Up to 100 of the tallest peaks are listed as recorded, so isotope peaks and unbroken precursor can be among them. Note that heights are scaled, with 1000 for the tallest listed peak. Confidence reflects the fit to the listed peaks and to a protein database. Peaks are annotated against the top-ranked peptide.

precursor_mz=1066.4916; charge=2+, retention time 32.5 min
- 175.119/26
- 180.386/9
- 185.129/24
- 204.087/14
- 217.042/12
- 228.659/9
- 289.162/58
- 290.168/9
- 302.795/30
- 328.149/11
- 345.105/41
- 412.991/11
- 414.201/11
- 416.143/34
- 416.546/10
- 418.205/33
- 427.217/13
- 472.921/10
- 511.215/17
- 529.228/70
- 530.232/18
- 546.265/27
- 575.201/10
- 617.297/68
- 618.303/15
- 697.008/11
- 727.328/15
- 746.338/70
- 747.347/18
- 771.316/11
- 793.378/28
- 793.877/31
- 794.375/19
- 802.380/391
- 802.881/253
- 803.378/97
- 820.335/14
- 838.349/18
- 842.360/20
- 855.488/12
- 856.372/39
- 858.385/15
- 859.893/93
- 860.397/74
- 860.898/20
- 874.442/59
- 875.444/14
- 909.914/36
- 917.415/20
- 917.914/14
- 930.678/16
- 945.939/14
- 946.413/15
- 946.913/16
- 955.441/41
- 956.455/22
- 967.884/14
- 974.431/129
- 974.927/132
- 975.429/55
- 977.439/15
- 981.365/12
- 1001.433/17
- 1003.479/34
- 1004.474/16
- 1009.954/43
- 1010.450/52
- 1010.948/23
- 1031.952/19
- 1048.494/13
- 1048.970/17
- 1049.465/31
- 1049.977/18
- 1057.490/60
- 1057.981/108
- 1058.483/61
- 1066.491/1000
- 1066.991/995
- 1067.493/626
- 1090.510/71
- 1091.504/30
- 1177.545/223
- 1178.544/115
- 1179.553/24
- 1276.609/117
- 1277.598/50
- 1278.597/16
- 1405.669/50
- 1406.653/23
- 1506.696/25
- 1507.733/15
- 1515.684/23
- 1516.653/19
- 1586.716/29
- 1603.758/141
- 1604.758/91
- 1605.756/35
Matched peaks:
m/z 175.119: y1
m/z 289.162: y2
m/z 418.205: y3
m/z 546.265: y4
m/z 617.297: y5
m/z 746.338: y6
m/z 874.442: y7
m/z 1003.479: y8
m/z 1090.510: y9
m/z 1177.545: y10
m/z 1276.609: y11
m/z 1405.669: y12
m/z 1506.696: y13
m/z 1603.758: y14
m/z 802.380: y14^2+
m/z 859.893: y15^2+
m/z 917.415: y16^2+
m/z 974.431: y18^2+
m/z 1009.954: y19^2+
m/z 185.129: b2
m/z 414.201: b5
m/z 529.228: b6
m/z 727.328: b8
m/z 856.372: b9
m/z 955.441: b10
m/z 1515.684: b15
m/z 1586.716: b16
m/z 793.877: b16^2+
m/z 793.378: y14-H2O^2+
m/z 1001.433: y19-NH3^2+
m/z 511.215: b6-H2O
m/z 838.349: b9-H2O
m/z 1057.490: parent-H2O^2+
m/z 1057.981: parent-NH3^2+
m/z 1066.491: parent^2+
m/z 328.149: internal PTE
m/z 345.105: internal GGDD
m/z 427.217: internal PTEV
m/z 290.168: y2 iso1
m/z 530.232: b6 iso1
m/z 618.303: y5 iso1
m/z 747.347: y6 iso1
m/z 794.375: b16^2+ iso1
m/z 802.881: y14^2+ iso1
m/z 803.378: y14^2+ iso2
m/z 860.397: y15^2+ iso1
m/z 860.898: y15^2+ iso2
m/z 875.444: y7 iso1
m/z 917.914: y16^2+ iso1
m/z 974.927: y18^2+ iso1
m/z 975.429: y18^2+ iso2
m/z 1004.474: y8 iso1
m/z 1010.450: y19^2+ iso1
m/z 1010.948: y19^2+ iso2
m/z 1058.483: parent-NH3^2+ iso1
m/z 1066.991: parent^2+ iso1
m/z 1067.493: parent^2+ iso2
m/z 1091.504: y9 iso1
m/z 1178.544: y10 iso1
m/z 1179.553: y10 iso2
m/z 1604.758: y14 iso1
m/z 1605.756: y14 iso2
ID: IAGGDDPTEVSSEKEAQENR, 99%
PTMs: none | Formula: C85H138N26O38 | Theoretical neutral mass: 2130.9665 Da | Backbone bonds with an ion: 18 of 19 | Species: Mus musculus | Neutral mass: 2130.969 Da | Order not shown by the fragments: none

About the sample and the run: The biological source of the sample is Mus musculus. The sample: strain: C57BL/6; material: jejunum enterocytes. Enzyme used for proteolysis: trypsin. Fragmentation by HCD.